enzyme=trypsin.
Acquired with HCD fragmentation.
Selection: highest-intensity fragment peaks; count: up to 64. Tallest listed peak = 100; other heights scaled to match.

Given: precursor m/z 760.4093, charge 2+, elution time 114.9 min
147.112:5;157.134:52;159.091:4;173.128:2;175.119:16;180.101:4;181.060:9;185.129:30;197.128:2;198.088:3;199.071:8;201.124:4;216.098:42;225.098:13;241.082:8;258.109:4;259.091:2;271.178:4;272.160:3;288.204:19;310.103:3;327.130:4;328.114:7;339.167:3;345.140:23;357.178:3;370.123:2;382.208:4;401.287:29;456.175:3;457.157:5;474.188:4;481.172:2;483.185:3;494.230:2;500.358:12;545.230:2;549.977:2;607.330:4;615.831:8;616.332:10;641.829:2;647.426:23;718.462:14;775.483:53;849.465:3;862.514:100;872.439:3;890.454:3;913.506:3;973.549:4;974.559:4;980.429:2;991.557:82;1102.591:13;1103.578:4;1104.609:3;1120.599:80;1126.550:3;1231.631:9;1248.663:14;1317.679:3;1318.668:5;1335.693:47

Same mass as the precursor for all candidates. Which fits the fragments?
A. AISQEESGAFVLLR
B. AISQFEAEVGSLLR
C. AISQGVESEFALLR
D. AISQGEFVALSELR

(A)

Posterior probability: 99%
Peak identities: 157.134 is a2 | 173.128 is internal IS-CO | 175.119 is y1 | 185.129 is b2 | 198.088 is internal SQ-H2O | 201.124 is internal IS | 216.098 is internal SQ | 241.082 is internal EE-H2O | 258.109 is internal QE | 259.091 is internal EE | 271.178 is y2-NH3 | 272.160 is b3 | 288.204 is y2 | 327.130 is internal SQE-H2O | 345.140 is internal SQE | 382.208 is b4-H2O | 401.287 is y3 | 500.358 is y4 | 615.831 is y11-H2O 2+ | 616.332 is y11-H2O 2+ 13C | 647.426 is y5 | 718.462 is y6 | 775.483 is y7 | 862.514 is y8 | 973.549 is y9-H2O | 974.559 is y9-H2O 13C | 991.557 is y9 | 1102.591 is y10-H2O | 1103.578 is y10-NH3 | 1120.599 is y10 | 1231.631 is y11-NH3 | 1248.663 is y11 | 1317.679 is y12-H2O | 1318.668 is y12-NH3 | 1335.693 is y12